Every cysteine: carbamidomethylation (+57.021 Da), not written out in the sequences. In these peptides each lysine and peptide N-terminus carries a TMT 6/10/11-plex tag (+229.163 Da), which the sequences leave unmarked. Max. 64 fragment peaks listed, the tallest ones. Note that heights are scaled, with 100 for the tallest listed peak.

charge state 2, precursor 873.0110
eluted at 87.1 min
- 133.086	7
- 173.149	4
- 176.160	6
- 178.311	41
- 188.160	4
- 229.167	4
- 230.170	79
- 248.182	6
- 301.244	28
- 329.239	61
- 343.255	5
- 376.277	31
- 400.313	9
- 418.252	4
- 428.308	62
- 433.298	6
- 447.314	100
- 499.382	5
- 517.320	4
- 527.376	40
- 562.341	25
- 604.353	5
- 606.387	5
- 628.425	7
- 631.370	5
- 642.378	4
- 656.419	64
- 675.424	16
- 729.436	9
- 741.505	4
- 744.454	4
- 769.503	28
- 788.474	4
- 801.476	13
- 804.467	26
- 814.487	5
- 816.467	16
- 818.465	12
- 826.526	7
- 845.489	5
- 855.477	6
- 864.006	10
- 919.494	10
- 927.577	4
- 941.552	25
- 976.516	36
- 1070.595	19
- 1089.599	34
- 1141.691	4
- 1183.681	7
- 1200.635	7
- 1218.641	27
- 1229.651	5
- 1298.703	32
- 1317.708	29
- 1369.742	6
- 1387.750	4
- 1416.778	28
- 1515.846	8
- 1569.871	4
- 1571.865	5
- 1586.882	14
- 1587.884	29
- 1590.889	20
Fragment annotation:
376.28	y1
447.31	y2
562.34	y3
675.42	y4
804.47	y5
919.49	y6
976.52	y7
1089.60	y8
1218.64	y9
1317.71	y10
1416.78	y11
329.24	b1
428.31	b2
527.38	b3
656.42	b4
769.50	b5
826.53	b6
941.55	b7
1070.60	b8
1183.68	b9
1298.70	b10
1369.74	b11
1200.64	y9-H2O
301.24	a1
400.31	a2
499.38	a3
628.43	a4
741.51	a5
864.01	parent-H2O 2+
230.17	tag ion
Top hit: VVVELGDEIDAK
Assignment confidence: 0.99
Theoretical neutral mass: 1744.0024 Da
Share of listed intensity explained: 75%
Backbone bonds with an ion: 11 of 11

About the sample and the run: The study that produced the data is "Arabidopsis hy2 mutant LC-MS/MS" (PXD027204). Organism(s): Arabidopsis thaliana. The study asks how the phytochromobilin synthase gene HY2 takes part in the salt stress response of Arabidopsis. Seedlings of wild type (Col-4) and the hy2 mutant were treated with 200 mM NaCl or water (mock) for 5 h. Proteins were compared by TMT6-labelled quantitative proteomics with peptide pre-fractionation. Experimental condition: strain: Col-4; material: seedlings; genotype: wild type; medium: half-strength Murashige and Skoog, 1% sucrose, agar; fraction: 5. The proteins underwent trypsin digestion. Instrument = Orbitrap Fusion Lumos; fragmentation = HCD.